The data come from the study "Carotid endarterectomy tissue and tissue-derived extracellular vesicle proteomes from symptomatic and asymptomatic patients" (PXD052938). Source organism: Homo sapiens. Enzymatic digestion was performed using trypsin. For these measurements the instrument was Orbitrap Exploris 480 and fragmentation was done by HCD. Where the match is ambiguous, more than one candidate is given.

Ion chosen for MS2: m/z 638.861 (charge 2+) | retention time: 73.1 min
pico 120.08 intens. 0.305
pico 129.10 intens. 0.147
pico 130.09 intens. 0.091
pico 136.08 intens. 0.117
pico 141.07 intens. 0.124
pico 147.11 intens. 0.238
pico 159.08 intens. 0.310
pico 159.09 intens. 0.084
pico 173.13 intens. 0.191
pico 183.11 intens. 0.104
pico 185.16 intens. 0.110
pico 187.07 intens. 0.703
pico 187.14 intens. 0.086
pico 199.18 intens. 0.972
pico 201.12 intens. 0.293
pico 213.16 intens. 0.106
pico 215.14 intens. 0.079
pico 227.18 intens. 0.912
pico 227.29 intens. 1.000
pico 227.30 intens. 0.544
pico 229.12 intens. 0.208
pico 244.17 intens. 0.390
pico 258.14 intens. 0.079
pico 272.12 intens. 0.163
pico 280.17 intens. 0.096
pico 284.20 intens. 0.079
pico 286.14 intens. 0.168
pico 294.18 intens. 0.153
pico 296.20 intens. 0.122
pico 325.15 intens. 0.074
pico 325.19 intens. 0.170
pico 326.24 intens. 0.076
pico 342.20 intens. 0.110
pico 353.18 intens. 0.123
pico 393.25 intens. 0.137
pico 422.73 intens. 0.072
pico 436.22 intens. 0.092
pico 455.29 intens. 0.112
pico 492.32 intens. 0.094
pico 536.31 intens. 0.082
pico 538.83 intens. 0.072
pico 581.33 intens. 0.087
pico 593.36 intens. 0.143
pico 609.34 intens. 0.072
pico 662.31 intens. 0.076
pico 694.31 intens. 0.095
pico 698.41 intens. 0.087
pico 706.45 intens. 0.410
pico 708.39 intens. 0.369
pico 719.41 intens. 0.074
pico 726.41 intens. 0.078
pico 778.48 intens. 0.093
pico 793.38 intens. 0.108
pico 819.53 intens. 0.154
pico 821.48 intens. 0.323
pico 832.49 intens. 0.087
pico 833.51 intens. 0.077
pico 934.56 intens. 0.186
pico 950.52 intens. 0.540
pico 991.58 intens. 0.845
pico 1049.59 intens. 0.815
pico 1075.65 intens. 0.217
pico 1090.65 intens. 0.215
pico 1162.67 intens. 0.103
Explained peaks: y1 (147.11), y2 (294.18), y3 (393.25), y4 (492.32), y5 (593.36), y6 (706.45), y7 (819.53), y8 (934.56), y9 (991.58), y10 (1090.65), b2 (187.07), b3 (286.14), y1-H2O (129.10), y1-NH3 (130.09), b4-H2O (325.15), a2 (159.08), a3 (258.14), internal-VGD (272.12), internal-DIL (342.20), F immonium (120.08)
ID: GEVGDILTVVFK
ID confidence: secure, 99%
Modifications: none; Monoisotopic mass: 1275.7075 Da; Share of listed intensity explained: 33%; Bond coverage: 10 of 11; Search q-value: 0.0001; Source protein: Hephaestin (HEPH, Q9BQS7); Taxon: Homo sapiens; Order not shown by the fragments: G1-E2
Probable co-eluting peptide: ILVELATFLEK/2 at m/z 638.38, with b2 (227.18), b3 (326.24), b4 (455.29), y4 (536.31), y6 (708.39), y7 (821.48), y8 (950.52), y9 (1049.59), y10 (1162.67)